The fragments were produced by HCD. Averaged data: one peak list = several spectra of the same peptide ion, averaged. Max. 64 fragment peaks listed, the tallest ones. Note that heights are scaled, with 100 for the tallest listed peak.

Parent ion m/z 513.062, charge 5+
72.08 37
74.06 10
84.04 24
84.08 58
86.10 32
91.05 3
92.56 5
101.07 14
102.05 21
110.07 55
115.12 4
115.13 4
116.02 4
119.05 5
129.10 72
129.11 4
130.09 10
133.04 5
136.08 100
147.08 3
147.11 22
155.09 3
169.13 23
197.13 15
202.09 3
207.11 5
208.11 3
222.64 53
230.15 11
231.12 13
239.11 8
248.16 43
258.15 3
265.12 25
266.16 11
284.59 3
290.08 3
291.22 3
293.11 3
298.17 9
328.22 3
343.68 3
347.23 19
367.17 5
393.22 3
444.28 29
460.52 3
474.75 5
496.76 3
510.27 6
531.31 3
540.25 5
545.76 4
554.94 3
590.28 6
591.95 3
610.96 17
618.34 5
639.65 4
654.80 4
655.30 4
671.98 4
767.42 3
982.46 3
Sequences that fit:
- YEKHKVYAC(cam)EVTHQGLSSPVTK [high, 99%]
Chemical formula: C113H177N31O35S | Calculated mass: 2560.2744 Da | Bonds covered: 15 of 21
Ion assignments: 147.11: y1, 74.06: y1++, 248.16: y2, 347.23: y3, 444.28: y4, 222.64: y4++, 531.31: y5, 266.16: y5++, 618.34: y6, 293.11: b2, 343.68: b5++, 393.22: b6++, 474.75: b7++, 510.27: b8++, 590.28: b9++, 654.80: b10++, 591.95: b14+++, 610.96: b15+++, 129.10: y1-H2O, 130.09: y1-NH3, 230.15: y2-H2O, 540.25: b4-H2O, 767.42: b6-H2O, 265.12: a2, 169.13: int PV-CO, 197.13: int PV, 239.11: int TH, 258.15: int EK, 290.08: int C(cam)E, 298.17: int PVT, 367.17: int THQ, 72.08: immonium V, 84.04: immonium E-H2O, 84.08: immonium K-NH3, 86.10: immonium L/I, 101.07: immonium Q, 102.05: immonium E, 110.07: immonium H, 133.04: immonium C(cam), 136.08: immonium Y, 655.30: b10++ 13C